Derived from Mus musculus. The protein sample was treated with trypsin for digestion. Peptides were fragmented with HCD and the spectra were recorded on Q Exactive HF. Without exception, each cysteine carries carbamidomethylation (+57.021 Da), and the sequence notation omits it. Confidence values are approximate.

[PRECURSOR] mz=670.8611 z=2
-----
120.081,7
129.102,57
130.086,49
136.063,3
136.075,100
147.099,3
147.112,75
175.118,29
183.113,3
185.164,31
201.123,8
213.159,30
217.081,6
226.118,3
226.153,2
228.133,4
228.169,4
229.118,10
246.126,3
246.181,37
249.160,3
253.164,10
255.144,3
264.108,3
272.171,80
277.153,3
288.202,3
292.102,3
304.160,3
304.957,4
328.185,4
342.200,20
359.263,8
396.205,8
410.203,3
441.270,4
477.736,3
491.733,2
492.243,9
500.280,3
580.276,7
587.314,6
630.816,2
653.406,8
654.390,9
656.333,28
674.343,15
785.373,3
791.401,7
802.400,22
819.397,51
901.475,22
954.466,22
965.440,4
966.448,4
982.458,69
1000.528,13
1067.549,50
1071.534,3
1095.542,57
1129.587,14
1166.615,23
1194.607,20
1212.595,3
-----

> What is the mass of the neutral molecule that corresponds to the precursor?
Evaluating 2 × (m/z − 1.00728) gives 1339.708 Da.

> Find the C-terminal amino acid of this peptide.
Lysine, written K.

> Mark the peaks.
136.075 = imm Y, 147.112 = y1, 982.458 = b7, 129.102 = y1-H2O, 1095.542 = b8, 819.397 = b6, 1067.549 = a8, 130.086 = y1-NH3, 246.181 = y2, 185.164 = int LV-CO, 213.159 = int LV, 656.333 = b5, 1166.615 = a9, 954.466 = a7, 1194.607 = b9, 253.164 = b2-NH3, 359.263 = y3, 791.401 = a6, 966.448 = b7-NH3 M+1, 228.169 = y2-H2O, 965.440 = b7-NH3, 410.203 = b6^2, 249.160 = int YL-CO, 277.153 = int YL, 1071.534 = y8, 491.733 = b7^2

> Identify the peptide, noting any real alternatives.
IREQEYYLVK
Assignment confidence: 99%
Could also be: none in contention

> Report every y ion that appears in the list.
y1, y2, y3 and y8.

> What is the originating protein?
Histone-lysine N-methyltransferase SUV39H1 (Suv39h1, O54864), residues 54 to 63.

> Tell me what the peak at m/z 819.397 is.
At m/z 819.397 the ion is b6, which denotes the first 6 residues (IREQEY), charge 1+.

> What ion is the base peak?
The annotation at m/z 136.075 is imm Y, which stands for the immonium ion of tyrosine.